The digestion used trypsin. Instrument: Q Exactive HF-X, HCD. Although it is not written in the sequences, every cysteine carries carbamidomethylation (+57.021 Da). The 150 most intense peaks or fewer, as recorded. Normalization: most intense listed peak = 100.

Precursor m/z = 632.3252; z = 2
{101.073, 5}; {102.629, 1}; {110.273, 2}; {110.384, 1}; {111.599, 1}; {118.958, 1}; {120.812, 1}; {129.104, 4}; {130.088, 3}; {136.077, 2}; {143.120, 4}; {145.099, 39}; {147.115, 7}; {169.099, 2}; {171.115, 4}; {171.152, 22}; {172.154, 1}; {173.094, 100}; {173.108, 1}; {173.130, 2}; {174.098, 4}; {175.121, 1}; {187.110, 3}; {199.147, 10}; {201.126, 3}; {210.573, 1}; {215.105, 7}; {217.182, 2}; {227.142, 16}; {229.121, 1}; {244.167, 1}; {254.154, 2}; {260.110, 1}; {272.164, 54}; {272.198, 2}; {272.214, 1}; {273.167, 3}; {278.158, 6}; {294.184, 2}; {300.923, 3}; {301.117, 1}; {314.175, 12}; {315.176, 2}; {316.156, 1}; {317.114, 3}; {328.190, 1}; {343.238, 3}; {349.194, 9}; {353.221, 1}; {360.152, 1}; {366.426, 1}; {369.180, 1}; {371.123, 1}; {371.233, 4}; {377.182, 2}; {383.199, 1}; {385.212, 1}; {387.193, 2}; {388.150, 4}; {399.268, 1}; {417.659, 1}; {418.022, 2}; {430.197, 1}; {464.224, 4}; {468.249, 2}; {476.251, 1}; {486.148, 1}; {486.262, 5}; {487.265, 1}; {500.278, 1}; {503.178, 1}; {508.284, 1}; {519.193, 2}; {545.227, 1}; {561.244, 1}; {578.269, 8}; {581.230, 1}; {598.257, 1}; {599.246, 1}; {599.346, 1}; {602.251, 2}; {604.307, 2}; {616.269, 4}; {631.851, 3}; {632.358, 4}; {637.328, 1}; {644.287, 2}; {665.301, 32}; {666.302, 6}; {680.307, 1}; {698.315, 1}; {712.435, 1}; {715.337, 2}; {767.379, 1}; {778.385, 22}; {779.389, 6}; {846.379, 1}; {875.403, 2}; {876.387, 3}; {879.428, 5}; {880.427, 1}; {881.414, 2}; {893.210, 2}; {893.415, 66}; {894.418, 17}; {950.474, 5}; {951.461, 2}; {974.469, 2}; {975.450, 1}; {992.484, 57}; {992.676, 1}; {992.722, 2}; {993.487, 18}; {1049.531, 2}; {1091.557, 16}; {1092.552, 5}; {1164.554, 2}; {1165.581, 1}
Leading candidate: TAVVDISNDAMK
Certainty: 99%
PTMs: none
Calculated mass: 1262.6177 Da
Bond coverage: 10 of 11
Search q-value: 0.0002
Assigned peaks: y1-H2O 129.104 | y1-NH3 130.088 | int(AV-CO) 143.120 | a2 145.099 | y1 147.115 | int(AV) 171.115 | int(VV-CO) 171.152 | int(VV-CO) M+1 172.154 | b2 173.094 | int(IS-CO) 173.130 | b2 M+1 174.098 | int(VD-CO) 187.110 | int(VV) 199.147 | int(IS) 201.126 | int(VD) 215.105 | int(DI) 229.121 | a3 244.167 | b3-H2O 254.154 | b3 272.164 | b3 M+1 273.167 | y2 278.158 | int(NDA) 301.117 | int(VVD) 314.175 | int(VVD) M+1 315.176 | int(DIS) 316.156 | int(SND) 317.114 | int(VDI) 328.190 | a4 343.238 | y3 349.194 | b4-H2O 353.221 | b4 371.233 | int(AVVD) 385.212 | int(SNDA) 388.150 | int(DISN) 430.197 | y4 464.224 | b5-H2O 468.249 | b5 486.262 | b5 M+1 487.265 | y5-NH3 561.244 | y5 578.269 | b6 599.346 | y6 665.301 | y6 M+1 666.302 | y7 778.385 | y7 M+1 779.389 | y8-H2O 875.403 | y8-NH3 876.387 | y8 893.415 | y8 M+1 894.418 | y9-H2O 974.469 | y9-NH3 975.450 | y9 992.484 | y9 M+1 993.487 | y10 1091.557 | y10 M+1 1092.552